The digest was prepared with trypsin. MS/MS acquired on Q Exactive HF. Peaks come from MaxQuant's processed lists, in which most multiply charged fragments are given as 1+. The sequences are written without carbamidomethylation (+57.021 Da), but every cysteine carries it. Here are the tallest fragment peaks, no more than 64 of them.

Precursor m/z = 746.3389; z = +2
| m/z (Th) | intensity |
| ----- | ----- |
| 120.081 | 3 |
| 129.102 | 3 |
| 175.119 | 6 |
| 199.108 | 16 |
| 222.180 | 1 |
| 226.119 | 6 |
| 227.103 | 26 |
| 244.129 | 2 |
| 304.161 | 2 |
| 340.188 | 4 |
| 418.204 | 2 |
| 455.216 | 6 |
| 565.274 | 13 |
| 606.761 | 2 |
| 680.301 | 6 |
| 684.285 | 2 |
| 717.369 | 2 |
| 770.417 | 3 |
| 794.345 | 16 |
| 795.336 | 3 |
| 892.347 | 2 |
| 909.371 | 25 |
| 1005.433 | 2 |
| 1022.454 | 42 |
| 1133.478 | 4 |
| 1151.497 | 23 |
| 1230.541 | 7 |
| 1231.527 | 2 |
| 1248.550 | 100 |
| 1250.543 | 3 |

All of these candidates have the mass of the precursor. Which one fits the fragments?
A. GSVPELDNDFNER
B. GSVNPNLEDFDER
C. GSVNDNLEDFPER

A fits best.

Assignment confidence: almost certain
Ions assigned: imm(F) at 120.081; y1+ at 175.119; PE-CO internal at 199.108; b3-H2O+ at 226.119; PE internal at 227.103; b3+ at 244.129; y2+ at 304.161; PEL internal at 340.188; y3+ at 418.204; PELD internal at 455.216; y4+ at 565.274; y5+ at 680.301; PELDND internal at 684.285; y6+ at 794.345; y7-NH3+ at 892.347; y7+ at 909.371; y8-NH3+ at 1005.433; y8+ at 1022.454; y9-H2O+ at 1133.478; y9+ at 1151.497; y10-H2O+ at 1230.541; y10-NH3+ at 1231.527; y10+ at 1248.550